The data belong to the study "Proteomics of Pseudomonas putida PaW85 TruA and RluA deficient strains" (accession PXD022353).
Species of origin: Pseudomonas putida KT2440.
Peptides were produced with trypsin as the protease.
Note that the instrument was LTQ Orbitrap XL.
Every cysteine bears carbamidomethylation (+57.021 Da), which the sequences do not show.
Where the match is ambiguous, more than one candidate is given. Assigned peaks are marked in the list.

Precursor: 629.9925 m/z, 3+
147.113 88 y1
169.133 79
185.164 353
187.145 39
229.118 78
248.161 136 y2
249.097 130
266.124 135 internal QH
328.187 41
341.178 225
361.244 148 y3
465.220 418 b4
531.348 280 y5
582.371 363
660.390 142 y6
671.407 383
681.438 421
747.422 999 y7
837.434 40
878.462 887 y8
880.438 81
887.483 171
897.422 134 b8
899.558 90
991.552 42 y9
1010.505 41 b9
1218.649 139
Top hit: AQHQPFSTLMSEGLLTK (confidence 99%)
Molecular formula: C83H134N22O26S
Calculated monoisotopic mass: 1886.9560 Da
Error: -0.2 ppm
Share of listed intensity explained: 57%
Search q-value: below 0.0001
From protein: Beta-lactamase (ampC, Q88IX3)
Residues: 185-201
Species: Pseudomonas putida
Precursor neutral mass: 1886.956 Da
Residues whose order the peaks leave open: A1-Q4, P5-T8, G13-L14
Probably mixed in: RAGLAIVFAVTDPELGKK (3+), giving b6 582.37, y6 671.41, b7 681.44, y8 887.48